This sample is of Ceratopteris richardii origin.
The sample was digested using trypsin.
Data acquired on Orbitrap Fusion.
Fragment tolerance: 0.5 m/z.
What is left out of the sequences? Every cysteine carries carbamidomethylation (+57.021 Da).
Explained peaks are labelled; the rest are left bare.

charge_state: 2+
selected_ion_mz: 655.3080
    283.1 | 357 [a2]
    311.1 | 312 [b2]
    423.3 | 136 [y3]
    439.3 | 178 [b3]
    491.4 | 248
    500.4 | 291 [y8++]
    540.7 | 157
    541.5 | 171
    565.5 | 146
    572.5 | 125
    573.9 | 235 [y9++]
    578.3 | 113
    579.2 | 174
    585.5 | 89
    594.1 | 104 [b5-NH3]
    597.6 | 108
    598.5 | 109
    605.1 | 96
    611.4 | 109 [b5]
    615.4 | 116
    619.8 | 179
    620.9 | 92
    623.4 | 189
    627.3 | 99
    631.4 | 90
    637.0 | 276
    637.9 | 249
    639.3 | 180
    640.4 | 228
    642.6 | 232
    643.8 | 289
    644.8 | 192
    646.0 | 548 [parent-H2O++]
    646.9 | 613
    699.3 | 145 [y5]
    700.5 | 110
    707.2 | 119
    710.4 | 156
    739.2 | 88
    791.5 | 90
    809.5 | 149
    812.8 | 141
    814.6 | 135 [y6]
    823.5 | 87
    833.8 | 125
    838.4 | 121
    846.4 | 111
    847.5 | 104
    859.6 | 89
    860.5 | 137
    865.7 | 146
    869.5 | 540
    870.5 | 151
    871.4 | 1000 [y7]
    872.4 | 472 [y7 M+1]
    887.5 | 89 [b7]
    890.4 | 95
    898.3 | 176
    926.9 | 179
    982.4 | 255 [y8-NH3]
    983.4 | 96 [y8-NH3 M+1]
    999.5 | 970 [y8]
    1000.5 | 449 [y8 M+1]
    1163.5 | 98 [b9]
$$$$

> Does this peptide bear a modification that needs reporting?
No, there is none to report.

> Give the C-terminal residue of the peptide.
Lysine, K.

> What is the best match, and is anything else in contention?
YFQGDFEYLK
Est. probability: 99%

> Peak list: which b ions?
b2, b3, b5, b7 and b9.

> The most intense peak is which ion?
m/z 871.4 is assigned as y7, that is, the last 7 residues (GDFEYLK), charge 1+.